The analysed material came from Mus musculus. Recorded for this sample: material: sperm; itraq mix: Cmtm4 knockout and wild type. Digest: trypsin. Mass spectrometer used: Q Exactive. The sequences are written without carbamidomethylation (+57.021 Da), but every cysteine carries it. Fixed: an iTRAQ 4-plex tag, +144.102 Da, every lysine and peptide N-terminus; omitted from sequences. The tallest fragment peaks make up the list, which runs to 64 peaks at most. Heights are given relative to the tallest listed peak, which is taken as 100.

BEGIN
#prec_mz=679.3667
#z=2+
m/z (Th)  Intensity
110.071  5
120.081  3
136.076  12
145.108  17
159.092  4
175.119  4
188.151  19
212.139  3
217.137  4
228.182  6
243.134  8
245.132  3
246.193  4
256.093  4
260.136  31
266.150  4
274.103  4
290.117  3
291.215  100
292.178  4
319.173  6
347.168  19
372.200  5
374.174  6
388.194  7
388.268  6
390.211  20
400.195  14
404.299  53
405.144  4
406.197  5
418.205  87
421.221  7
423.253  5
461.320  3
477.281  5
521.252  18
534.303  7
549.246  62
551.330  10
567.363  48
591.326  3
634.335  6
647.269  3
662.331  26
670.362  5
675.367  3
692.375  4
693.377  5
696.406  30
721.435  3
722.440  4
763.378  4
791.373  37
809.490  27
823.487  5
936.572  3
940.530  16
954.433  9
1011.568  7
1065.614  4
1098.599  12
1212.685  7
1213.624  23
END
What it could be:
1. DSAMLEYLK | 99%
PTMs: only the fixed ones; Molecular formula: C55[13C]6H100N12[15N]2O18S; Calculated monoisotopic mass: 1356.7203 Da; Intensity explained: 78%; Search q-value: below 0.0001; Source protein: Ezrin (Ezr, P26040); Species: Mus musculus; Order taken from the database: none
What each peak is:
136.08: immonium Y
145.11: tag ion
217.14: int. ML-CO
243.13: int. LE
245.13: int. ML
260.14: b1
290.12: int. SAM
291.22: y1
319.17: a2
347.17: b2
374.17: int. MLE
390.21: a3
400.20: b3-H2O
404.30: y2
406.20: int. LEY
418.21: b3
521.25: a4
549.25: b4
567.36: y3
634.34: a5
662.33: b5
670.36: p-H2O^2
696.41: y4
763.38: a6
791.37: b6
809.49: y5
940.53: y6
954.43: b7
1011.57: y7
1098.60: y8